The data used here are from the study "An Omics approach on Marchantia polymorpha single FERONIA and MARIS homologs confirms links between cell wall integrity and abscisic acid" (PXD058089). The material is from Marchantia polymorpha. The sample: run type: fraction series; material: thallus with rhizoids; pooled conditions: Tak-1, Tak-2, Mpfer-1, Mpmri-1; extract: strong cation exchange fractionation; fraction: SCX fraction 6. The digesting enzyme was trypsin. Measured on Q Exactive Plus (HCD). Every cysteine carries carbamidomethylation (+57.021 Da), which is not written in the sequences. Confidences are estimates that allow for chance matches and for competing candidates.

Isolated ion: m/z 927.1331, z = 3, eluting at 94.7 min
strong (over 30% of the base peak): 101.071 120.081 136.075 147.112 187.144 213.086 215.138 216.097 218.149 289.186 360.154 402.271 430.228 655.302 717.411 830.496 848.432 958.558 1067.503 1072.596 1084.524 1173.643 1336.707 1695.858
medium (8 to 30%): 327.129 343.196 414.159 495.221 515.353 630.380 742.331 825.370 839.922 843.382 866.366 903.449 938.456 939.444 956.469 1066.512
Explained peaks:
101.071: Q immonium
120.081: F immonium
136.075: Y immonium
147.112: y1
187.144: a2
213.086: internal PD
215.138: b2
216.097: internal QS
218.149: y2
289.186: y3
327.129: internal PDN
343.196: b3
360.154: internal PDF
402.271: y4
414.159: internal SPDN
430.228: b4
515.353: y5
630.380: y6
655.302: internal PDNSIQ
717.411: y7
825.370: b8-H2O
830.496: y8
839.922: y15-NH3^2+
843.382: b8
848.432: y15^2+
903.449: y16-H2O^2+
938.456: b9-H2O
939.444: b9-NH3
956.469: b9
958.558: y9
1066.512: b10-H2O
1067.503: b10-NH3
1072.596: y10
1084.524: b10
1173.643: y11
1336.707: y12
1695.858: y15
Top candidate: TLQSPDNSIQPDFYTNQLSDLLAAK (99%)
Modified residues: none
Precursor mass error: +2.3 ppm
Share of listed intensity explained: 96%
Bonds covered: 18 of 24
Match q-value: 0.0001
Order not fixed by the main ion series: T1-L2, P5-S8, P11-F13